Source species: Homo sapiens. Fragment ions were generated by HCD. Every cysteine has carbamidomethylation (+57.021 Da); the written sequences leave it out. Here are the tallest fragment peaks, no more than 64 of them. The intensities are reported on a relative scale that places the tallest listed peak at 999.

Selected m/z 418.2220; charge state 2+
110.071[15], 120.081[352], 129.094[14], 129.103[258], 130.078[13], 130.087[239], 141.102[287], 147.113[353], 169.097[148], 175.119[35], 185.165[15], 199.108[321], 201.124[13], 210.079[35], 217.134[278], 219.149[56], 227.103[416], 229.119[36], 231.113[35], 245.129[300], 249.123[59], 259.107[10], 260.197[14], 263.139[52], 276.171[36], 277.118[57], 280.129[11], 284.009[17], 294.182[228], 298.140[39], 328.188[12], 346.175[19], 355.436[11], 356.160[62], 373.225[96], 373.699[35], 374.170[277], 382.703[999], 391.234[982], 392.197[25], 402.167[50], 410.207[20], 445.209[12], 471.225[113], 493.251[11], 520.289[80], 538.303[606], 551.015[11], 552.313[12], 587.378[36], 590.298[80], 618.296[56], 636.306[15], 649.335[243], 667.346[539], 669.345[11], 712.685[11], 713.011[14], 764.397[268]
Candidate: APEFPFK (secure)
Precursor error: +2.2 ppm
Explained intensity: 92%
Bonds covered: 6 of 6
Source protein: Cadherin-related family member 5 (CDHR5, Q9HBB8)
Neutral mass: 834.429 Da
Stretches of unproven order: none
Fragment annotation:
110.071[15] unassigned, 120.081[352] immonium F, 129.094[14] unassigned, 129.103[258] y1-H2O, 130.078[13] unassigned, 130.087[239] y1-NH3, 141.102[287] a2, 147.113[353] y1, 169.097[148] b2, 175.119[35] unassigned, 185.165[15] unassigned, 199.108[321] internal PE-CO, 201.124[13] unassigned, 210.079[35] unassigned, 217.134[278] internal FP-CO, 219.149[56] unassigned, 227.103[416] internal PE, 229.119[36] unassigned, 231.113[35] unassigned, 245.129[300] internal FP, 249.123[59] internal EF-CO, 259.107[10] internal EF-H2O, 260.197[14] unassigned, 263.139[52] unassigned, 276.171[36] y2-H2O, 277.118[57] internal EF, 280.129[11] b3-H2O, 284.009[17] unassigned, 294.182[228] y2, 298.140[39] b3, 328.188[12] unassigned, 346.175[19] unassigned, 355.436[11] unassigned, 356.160[62] internal PEF-H2O, 373.225[96] y3-H2O, 373.699[35] y6-H2O^2, 374.170[277] internal PEF, 382.703[999] y6^2, 391.234[982] y3, 392.197[25] internal FPF, 402.167[50] unassigned, 410.207[20] unassigned, 445.209[12] b4, 471.225[113] internal PEFP, 493.251[11] unassigned, 520.289[80] y4-H2O, 538.303[606] y4, 551.015[11] unassigned, 552.313[12] unassigned, 587.378[36] unassigned, 590.298[80] unassigned, 618.296[56] internal PEFPF, 636.306[15] unassigned, 649.335[243] y5-H2O, 667.346[539] y5, 669.345[11] unassigned, 712.685[11] unassigned, 713.011[14] unassigned, 764.397[268] y6